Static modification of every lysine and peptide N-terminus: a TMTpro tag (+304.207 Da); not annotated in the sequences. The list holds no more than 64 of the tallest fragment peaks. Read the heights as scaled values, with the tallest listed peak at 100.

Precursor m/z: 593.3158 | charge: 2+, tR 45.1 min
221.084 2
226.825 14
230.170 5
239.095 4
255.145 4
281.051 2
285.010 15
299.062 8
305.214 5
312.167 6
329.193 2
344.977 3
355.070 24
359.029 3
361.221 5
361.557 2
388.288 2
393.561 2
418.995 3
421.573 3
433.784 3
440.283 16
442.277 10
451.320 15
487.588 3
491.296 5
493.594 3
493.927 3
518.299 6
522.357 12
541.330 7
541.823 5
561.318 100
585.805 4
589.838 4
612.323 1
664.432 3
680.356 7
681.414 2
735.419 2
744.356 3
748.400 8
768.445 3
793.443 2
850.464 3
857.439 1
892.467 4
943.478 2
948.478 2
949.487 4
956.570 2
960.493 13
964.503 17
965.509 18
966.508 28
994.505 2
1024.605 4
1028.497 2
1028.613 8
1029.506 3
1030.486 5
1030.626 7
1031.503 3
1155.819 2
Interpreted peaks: 329.193 [y3 +GPR] | 442.277 [y4 +L] | 744.356 [b3 +YM[+15.9949]E] | 857.439 [b4 +L] | 255.145 [y2-NH3] | 312.167 [y3-NH3] | 680.356 [b3-CH4SO] | 793.443 [b4-CH4SO] | 850.464 [b5-CH4SO] | 440.283 [a1] | 561.318 [parent-CH4SO^2+] | 305.214 [cleaved tag]
Sequence: YM[+15.9949]ELGPR (confidence 85%); alternatively another sequence or form (confidence 15%)
Modifications: oxidation on M2
Precursor mass error: -1.2 ppm
Intensity explained: 34%
Backbone bonds with an ion: 2 of 6
Residues whose order the peaks leave open: Y1-E3, G5-R7

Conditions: Protease: trypsin. The data come from Orbitrap Fusion Lumos.